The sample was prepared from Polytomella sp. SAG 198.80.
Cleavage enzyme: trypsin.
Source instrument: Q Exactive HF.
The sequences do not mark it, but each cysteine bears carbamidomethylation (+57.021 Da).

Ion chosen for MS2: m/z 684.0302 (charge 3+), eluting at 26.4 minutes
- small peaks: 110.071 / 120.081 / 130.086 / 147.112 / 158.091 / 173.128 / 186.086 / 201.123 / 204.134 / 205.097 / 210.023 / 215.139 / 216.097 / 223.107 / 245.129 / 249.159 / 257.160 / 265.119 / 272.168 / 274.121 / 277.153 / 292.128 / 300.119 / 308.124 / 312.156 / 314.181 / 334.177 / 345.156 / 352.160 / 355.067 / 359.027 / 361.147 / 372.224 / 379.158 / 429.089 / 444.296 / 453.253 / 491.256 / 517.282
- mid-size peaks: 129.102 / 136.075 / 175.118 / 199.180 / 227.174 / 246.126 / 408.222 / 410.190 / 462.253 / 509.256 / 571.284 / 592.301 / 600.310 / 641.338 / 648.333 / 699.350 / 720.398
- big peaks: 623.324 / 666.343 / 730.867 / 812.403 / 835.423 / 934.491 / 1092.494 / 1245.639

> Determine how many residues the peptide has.
20 residues.

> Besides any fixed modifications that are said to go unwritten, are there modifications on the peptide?
No, none.

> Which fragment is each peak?
136.075	imm Y
158.091	y1-NH3
173.128	LS-CO internal
175.118	y1
199.180	a2
201.123	LS internal
216.097	GAS internal
227.174	b2
292.128	YGA internal
300.119	SPD internal
308.124	SYG internal
312.156	PDV internal
379.158	SYGA internal
491.256	y5
517.282	y10^2
592.301	y6
623.324	y12^2
720.398	y7
730.867	y15^2
812.403	y16^2
835.423	y8
934.491	y9
1245.639	y12

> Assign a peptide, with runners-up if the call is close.
LLLSYGASPDVVDKTGSTAR [confident, 99%]